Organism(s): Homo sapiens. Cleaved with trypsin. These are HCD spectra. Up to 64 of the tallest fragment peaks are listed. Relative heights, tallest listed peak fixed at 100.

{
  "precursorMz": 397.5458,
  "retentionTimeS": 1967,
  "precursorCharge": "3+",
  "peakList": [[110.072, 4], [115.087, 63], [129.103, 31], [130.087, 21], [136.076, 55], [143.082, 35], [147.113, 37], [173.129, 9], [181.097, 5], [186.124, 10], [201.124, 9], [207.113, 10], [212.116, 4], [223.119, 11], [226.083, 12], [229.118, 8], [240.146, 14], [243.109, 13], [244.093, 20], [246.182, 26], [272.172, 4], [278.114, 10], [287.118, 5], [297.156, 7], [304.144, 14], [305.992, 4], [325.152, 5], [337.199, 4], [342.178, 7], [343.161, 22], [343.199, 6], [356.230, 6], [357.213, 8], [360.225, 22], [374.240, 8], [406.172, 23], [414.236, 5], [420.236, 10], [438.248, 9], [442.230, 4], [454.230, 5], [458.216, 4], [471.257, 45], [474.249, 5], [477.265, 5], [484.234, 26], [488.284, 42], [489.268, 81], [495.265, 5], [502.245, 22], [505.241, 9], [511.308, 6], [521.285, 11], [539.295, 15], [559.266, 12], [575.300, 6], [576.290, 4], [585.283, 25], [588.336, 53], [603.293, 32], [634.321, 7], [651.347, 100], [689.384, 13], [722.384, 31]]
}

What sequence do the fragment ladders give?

Converting the precursor at m/z 397.5458 (3+) to neutral mass gives 1189.616 Da.

y ions read from the C-terminal end; the starting point is water plus a proton (19.018):
y1 147.113: +128.095 = K
y2 246.182: +99.069 = V
y3 360.225: +114.043 = N
y4 489.268: +129.043 = E
y5 588.336: +99.068 = V
y6 689.384: +101.048 = T
Delta (MH+ - last y): 501.24 = unidentified residues

b ions: N-terminus first, starting mass one proton (1.007):
b2 304.144: +303.137 = a gap consistent with M(+15.99) + R
b4 502.245: +198.101 = a gap consistent with P + T
b5 603.293: +101.048 = T

These singly charged ions give only part of the sequence: {303.137}{198.101}TVENVK.

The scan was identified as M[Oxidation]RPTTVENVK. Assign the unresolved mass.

The gap of 303.137 is M[Oxidation]R, calculated 303.137.
The gap of 198.101 is PT, calculated 198.100.
Peptide mass: 1189.613 Da (calculated).

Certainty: firm
Labelled peaks:
147.113 y1+
246.182 y2+
360.225 y3+
489.268 y4+
588.336 y5+
689.384 y6+
304.144 b2+
502.245 b4+
603.293 b5+
129.103 y1-H2O+
130.087 y1-NH3+
343.199 y3-NH3+
471.257 y4-H2O+
240.146 b2-CH4SO+
287.118 b2-NH3+
337.199 b3-CH4SO+
438.248 b4-CH4SO+
484.234 b4-H2O+
539.295 b5-CH4SO+
585.283 b5-H2O+
474.249 a4+
575.300 a5+
325.152 VEN-H2O internal
343.161 VEN internal
442.230 VENV internal